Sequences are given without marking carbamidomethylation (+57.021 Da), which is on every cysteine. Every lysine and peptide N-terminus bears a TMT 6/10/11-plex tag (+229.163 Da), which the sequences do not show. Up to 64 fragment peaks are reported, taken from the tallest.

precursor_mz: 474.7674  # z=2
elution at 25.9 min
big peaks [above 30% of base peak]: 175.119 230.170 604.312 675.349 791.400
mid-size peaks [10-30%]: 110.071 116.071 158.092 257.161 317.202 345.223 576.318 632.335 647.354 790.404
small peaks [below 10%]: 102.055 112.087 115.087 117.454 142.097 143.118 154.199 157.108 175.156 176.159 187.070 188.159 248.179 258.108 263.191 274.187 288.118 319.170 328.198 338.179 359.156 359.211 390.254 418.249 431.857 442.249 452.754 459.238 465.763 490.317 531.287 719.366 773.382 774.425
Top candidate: STGEAVR [near certain, 98%]
Mods: only the fixed ones
Theoretical neutral mass: 947.5239 Da
Mass error: -3.8 ppm
Share of listed intensity explained: 73%
Bond coverage: 5 of 6
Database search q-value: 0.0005
Precursor neutral mass: 947.520 Da
Residues the ladder does not order: G3-E4
Annotated peaks: 102.055 Imm-E, 112.087 Imm-R-NH3, 157.108 y1-H2O+, 158.092 y1-NH3+, 175.119 y1+, 187.070 int GE, 230.170 tag ion, 257.161 y2-NH3+, 258.108 int GEA, 274.187 y2+, 288.118 int TGE, 317.202 b1+, 328.198 y3-NH3+, 345.223 y3+, 359.156 int TGEA, 390.254 a2+, 418.249 b2+, 465.763 p-H2O++, 531.287 y5+, 576.318 a4+, 604.312 b4+, 632.335 y6+, 647.354 a5+, 675.349 b5+, 774.425 b6+

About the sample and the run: The sample was taken from Mus musculus. Protease for the digest: trypsin. Fragmentation by HCD; spectra measured on Q Exactive Plus.